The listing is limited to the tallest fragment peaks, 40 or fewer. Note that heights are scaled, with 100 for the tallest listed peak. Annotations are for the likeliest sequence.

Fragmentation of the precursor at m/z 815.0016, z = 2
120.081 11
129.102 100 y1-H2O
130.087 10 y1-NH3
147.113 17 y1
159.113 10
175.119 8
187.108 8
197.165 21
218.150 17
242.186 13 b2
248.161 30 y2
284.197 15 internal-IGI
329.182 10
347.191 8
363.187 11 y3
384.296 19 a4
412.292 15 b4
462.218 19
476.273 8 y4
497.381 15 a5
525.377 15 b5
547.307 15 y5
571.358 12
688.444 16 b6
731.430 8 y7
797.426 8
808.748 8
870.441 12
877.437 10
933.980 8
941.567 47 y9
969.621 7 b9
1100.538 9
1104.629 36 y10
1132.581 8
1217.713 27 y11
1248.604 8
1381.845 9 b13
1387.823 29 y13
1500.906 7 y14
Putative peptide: KIGIIYPLAIALDTK (99%)
Mods: none; Formula: C78H133N17O20; Calculated mass: 1627.9913 Da; Matched intensity: 71%; Cleavages seen: 12 of 14; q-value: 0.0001; Protein's organism: Psylliodes chrysocephalus; Order taken from the database: G3-I4, P7-L8

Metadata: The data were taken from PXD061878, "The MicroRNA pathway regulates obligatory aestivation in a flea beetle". The sample was prepared from Psylliodes chrysocephalus. Sample details: material: whole body, adult females (pool of 4). The proteins underwent trypsin digestion. The mass spectrometer used was Q Exactive, with HCD as the fragmentation method.